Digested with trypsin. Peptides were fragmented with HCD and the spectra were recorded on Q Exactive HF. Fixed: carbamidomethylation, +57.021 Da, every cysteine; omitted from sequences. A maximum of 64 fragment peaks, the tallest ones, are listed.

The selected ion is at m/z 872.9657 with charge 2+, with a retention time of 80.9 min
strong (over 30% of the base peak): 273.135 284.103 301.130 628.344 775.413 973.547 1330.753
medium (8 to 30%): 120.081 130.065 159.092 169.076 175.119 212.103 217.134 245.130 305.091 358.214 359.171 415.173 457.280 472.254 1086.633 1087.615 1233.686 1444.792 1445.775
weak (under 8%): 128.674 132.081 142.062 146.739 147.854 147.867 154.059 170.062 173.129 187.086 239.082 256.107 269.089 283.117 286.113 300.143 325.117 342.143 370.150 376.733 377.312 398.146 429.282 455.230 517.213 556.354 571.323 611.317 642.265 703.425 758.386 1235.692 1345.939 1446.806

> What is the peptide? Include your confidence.
NWNPFIVVFPLNER
Certainty: very strong, 99%

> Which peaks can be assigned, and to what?
1330.753  y11
973.547  y8
301.130  b2
284.103  b2-NH3
775.413  y6
628.344  y5
273.135  a2
1086.633  y9
245.130  PF internal
415.173  b3
1444.792  y12
159.092  W immonium
358.214  PFI internal
175.119  y1
217.134  PF-CO internal
359.171  NPF internal
1233.686  y10
472.254  NPFI internal
120.081  F immonium
212.103  NP internal
457.280  PFIV internal
611.317  y5-NH3
556.354  PFIVV internal
398.146  b3-NH3
758.386  y6-NH3
283.117  b2-H2O
642.265  b5-NH3

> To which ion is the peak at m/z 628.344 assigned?
The ion observed at m/z 628.344 is y5. It represents the last 5 residues (PLNER), charge 1+.

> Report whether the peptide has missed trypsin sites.
Zero.

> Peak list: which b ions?
b2 and b3.